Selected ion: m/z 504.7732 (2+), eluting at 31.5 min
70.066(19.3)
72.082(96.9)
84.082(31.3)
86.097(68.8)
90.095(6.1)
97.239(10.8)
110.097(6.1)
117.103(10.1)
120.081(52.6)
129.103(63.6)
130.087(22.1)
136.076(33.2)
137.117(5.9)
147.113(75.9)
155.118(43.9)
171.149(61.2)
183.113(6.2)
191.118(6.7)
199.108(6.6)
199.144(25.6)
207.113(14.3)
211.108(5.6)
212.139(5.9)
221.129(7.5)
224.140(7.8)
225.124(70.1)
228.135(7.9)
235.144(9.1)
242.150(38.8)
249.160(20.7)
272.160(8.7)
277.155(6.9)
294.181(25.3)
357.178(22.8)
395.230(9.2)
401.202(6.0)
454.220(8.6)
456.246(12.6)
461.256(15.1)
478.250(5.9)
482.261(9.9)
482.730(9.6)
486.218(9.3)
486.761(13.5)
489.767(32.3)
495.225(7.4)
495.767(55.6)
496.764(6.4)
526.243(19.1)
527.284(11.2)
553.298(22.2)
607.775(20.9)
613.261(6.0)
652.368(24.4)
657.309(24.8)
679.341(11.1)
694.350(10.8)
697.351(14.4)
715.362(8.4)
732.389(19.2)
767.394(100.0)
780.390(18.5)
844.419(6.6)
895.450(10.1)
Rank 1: [+26.0157]-SKDVASTFK
Posterior probability: 0.85
Alternatives: none of these [0.15]
Mods: an acetaldehyde adduct on the N-terminus | Theoretical neutral mass: 1007.5288 Da | Intensity explained: 55% | Bonds covered: 7 of 8
Annotated peaks:
70.066(19.3) n/a
72.082(96.9) immonium V
84.082(31.3) immonium K-NH3
86.097(68.8) n/a
90.095(6.1) n/a
97.239(10.8) n/a
110.097(6.1) n/a
117.103(10.1) n/a
120.081(52.6) immonium F
129.103(63.6) y1-H2O+
130.087(22.1) y1-NH3+
136.076(33.2) n/a
137.117(5.9) n/a
147.113(75.9) y1+
155.118(43.9) n/a
171.149(61.2) n/a
183.113(6.2) n/a
191.118(6.7) n/a
199.108(6.6) n/a
199.144(25.6) n/a
207.113(14.3) n/a
211.108(5.6) n/a
212.139(5.9) n/a
221.129(7.5) n/a
224.140(7.8) b2-H2O+
225.124(70.1) b2-NH3+
228.135(7.9) n/a
235.144(9.1) n/a
242.150(38.8) b2+
249.160(20.7) n/a
272.160(8.7) n/a
277.155(6.9) y5++
294.181(25.3) y2+
357.178(22.8) b3+
395.230(9.2) y3+
401.202(6.0) n/a
454.220(8.6) n/a
456.246(12.6) b4+
461.256(15.1) n/a
478.250(5.9) n/a
482.261(9.9) y4+
482.730(9.6) n/a
486.218(9.3) n/a
486.761(13.5) n/a
489.767(32.3) n/a
495.225(7.4) n/a
495.767(55.6) prec-H2O++
496.764(6.4) n/a
526.243(19.1) n/a
527.284(11.2) b5+
553.298(22.2) y5+
607.775(20.9) n/a
613.261(6.0) n/a
652.368(24.4) y6+
657.309(24.8) n/a
679.341(11.1) n/a
694.350(10.8) n/a
697.351(14.4) b7-H2O+
715.362(8.4) b7+
732.389(19.2) n/a
767.394(100.0) y7+
780.390(18.5) n/a
844.419(6.6) b8-H2O+
895.450(10.1) n/a

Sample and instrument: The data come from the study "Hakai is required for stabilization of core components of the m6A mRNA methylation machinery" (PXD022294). Origin (species): Drosophila melanogaster. Proteolysis was carried out with trypsin. Instrument used: Q Exactive Plus. Fragmentation used: HCD.